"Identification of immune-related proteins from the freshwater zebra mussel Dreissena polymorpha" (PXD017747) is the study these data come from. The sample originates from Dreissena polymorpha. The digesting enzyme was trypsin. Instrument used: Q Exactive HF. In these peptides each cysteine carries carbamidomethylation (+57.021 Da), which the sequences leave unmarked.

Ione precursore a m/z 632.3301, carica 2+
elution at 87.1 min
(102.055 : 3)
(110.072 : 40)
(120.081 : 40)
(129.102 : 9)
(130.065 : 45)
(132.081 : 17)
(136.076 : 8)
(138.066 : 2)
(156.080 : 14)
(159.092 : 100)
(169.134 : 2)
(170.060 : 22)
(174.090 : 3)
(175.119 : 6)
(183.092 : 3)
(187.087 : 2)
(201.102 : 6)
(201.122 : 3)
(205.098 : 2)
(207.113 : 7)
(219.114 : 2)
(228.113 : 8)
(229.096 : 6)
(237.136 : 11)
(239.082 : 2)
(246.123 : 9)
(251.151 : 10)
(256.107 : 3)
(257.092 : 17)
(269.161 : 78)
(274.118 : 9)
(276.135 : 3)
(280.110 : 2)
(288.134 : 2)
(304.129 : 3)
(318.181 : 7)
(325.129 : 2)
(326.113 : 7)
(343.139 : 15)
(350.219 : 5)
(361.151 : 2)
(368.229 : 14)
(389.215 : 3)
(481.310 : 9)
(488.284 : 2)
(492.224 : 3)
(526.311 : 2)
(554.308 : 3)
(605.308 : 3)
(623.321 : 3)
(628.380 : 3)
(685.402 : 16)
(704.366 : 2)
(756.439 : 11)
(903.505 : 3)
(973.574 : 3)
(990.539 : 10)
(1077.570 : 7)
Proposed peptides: {"WSSFAGFLVHL": 0.99}
Modifications: none | Elemental formula: C63H86N14O14 | Share of listed intensity explained: 66% | Backbone bonds with an ion: 9 of 10 | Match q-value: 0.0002 | Neutral mass: 1262.646 Da
What each peak is: 110.072: imm. H; 120.081: imm. F; 159.092: imm. W; 205.098: internal-GF; 219.114: internal-FA; 237.136: internal-VH; 246.123: a2; 251.151: y2-18; 256.107: b2-18; 269.161: y2; 274.118: b2; 276.135: internal-FAG; 318.181: internal-GFL; 343.139: b3-18; 350.219: y3-18; 361.151: b3; 368.229: y3; 389.215: internal-AGFL; 481.310: y4; 623.321: parent-18^2; 628.380: y5; 685.402: y6; 756.439: y7; 903.505: y8; 990.539: y9; 1077.570: y10